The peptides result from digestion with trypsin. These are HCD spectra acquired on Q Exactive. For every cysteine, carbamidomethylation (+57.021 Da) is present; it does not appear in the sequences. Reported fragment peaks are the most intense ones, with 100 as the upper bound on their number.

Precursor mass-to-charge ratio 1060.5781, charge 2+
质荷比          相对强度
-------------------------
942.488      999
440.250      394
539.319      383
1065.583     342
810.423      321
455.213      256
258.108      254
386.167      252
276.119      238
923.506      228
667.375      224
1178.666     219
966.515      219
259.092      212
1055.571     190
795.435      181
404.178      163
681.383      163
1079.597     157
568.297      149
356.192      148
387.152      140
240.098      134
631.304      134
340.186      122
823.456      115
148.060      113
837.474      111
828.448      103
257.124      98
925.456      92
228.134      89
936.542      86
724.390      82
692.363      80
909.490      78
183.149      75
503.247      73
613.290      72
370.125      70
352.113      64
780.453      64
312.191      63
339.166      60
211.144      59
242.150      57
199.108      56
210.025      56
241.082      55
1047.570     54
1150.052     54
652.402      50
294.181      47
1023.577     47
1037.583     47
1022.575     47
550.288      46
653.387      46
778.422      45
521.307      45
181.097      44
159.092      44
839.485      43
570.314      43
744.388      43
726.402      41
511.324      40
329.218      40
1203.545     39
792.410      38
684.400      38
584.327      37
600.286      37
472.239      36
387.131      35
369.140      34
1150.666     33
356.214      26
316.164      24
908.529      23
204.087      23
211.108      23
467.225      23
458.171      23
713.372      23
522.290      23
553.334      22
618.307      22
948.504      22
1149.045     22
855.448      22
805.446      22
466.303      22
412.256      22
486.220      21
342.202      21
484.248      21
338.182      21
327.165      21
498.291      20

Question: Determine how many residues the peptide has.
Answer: It contains 19 residues.

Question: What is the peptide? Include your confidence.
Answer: VGVPIEDLLEIPTLQVQQE (confident)

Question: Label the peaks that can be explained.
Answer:
148.06,y_1
276.12,y_2
404.18,y_3
503.25,y_4
631.30,y_5
744.39,y_6
942.49,y_8
1055.57,y_9
466.30,b_5
823.46,b_8
936.54,b_9
1065.58,b_10
1178.67,b_11
258.11,y_2-H2O
259.09,y_2-NH3
386.17,y_3-H2O
387.15,y_3-NH3
486.22,y_4-NH3
613.29,y_5-H2O
925.46,y_8-NH3
692.36,b_7-H2O
805.45,b_8-H2O
1047.57,b_10-H2O
1037.58,a_10
1150.67,a_11
181.10,internal PT-H2O
183.15,internal PI-CO
199.11,internal PT
211.14,internal PI
228.13,internal QV
242.15,internal LQ
257.12,internal QQ
294.18,internal IPT-H2O
312.19,internal IPT
340.19,internal PIE
342.20,internal DLL
356.19,internal QVQ
440.25,internal PTLQ
455.21,internal PIED
484.25,internal QVQQ
539.32,internal PTLQV
568.30,internal PIEDL
667.38,internal PTLQVQ
681.38,internal PIEDLL

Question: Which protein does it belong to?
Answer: Uncharacterized protein (PLOB_00011335, A0ABN8NC29), residues 441 to 459.

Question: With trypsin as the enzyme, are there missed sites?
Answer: None.

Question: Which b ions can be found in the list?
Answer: b5, b8, b9, b10 and b11.